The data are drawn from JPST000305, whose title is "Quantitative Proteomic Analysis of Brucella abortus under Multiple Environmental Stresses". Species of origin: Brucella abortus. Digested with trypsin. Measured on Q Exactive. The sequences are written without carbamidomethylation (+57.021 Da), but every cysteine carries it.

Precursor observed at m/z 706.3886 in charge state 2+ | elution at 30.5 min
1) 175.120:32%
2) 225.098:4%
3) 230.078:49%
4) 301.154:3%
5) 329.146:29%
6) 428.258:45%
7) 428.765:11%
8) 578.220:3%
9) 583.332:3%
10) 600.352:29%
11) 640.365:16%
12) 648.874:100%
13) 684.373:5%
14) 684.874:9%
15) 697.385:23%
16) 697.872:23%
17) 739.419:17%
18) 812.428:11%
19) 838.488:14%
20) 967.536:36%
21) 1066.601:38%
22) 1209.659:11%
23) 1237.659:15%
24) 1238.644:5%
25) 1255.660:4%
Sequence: DNVVEVRPVTGAR
Est. probability: 99%
PTMs: none | Formula: C59H102N20O20 | Precursor mass error: +3.3 ppm | Explained intensity: 83% | Bond coverage: 5 of 12 | Organism: Brucella abortus | Measured neutral mass: 1410.763 Da
Labelled peaks:
  175.120 y1
  230.078 b2
  301.154 a3
  329.146 b3
  600.352 y6
  640.365 y12-NH3^2
  648.874 y12^2
  697.385 p-H2O^2
  697.872 p-NH3^2
  739.419 y7-NH3
  812.428 b7
  838.488 y8-NH3
  967.536 y9-NH3
  1066.601 y10-NH3
  1209.659 a12
  1237.659 b12